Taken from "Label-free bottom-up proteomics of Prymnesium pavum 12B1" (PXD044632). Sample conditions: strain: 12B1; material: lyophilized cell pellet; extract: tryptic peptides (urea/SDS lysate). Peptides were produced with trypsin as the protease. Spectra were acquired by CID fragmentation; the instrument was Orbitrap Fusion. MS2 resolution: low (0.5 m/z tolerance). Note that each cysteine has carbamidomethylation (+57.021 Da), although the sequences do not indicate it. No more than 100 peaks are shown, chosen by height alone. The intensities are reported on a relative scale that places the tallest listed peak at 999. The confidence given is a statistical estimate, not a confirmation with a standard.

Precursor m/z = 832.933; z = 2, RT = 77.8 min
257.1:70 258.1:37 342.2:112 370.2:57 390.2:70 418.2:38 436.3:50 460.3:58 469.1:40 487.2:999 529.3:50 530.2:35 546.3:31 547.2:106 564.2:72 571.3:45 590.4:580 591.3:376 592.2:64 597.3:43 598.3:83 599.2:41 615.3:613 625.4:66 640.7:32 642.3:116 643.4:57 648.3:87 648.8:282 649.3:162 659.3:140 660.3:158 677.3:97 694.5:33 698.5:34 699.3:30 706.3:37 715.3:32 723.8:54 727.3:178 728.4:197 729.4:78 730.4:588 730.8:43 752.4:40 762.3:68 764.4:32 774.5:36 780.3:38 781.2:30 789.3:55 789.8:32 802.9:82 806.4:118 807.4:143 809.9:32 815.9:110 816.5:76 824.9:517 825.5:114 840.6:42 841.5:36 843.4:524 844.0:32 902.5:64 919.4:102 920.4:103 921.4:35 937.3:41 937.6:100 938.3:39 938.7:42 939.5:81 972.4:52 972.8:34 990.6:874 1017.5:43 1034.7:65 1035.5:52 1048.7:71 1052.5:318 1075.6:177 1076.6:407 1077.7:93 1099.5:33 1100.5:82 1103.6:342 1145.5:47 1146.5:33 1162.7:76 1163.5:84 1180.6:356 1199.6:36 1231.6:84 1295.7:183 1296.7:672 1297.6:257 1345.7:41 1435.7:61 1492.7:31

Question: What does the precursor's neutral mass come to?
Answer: The expression (m/z − 1.00728) × 2 evaluates to 1663.851 Da.

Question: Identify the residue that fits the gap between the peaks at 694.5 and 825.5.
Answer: The peaks are 131.0 apart, matching methionine (M) with residue mass 131.0.

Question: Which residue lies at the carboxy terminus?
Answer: The residue is arginine (R).

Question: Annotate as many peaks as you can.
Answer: y3+ +FNR at 436.3; y5+ +PG at 590.4; y6+ +H at 727.3; y7+ +L at 840.6; y9+ +QM at 1099.5; y11+ +PV at 1295.7; y11++ at 648.8; b3+ +AAN at 257.1; b4+ +I at 370.2; b7+ +PVQ at 694.5; b8+ +M at 825.5; b10+ +LH at 1075.6; b12++ +PG at 615.3; y3-H2O+ at 418.2; b7-NH3+ at 677.3; b8-H2O+ at 807.4; b9-H2O+ at 920.4; a4+ at 342.2; precursor-NH3++ at 824.9

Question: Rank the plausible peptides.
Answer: AANIPVQMLHPGFNR, 0.99

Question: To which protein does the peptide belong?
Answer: Protochlorophyllide reductase (AB1Y20_011385, A0AB34IQG2), residues 235 to 249.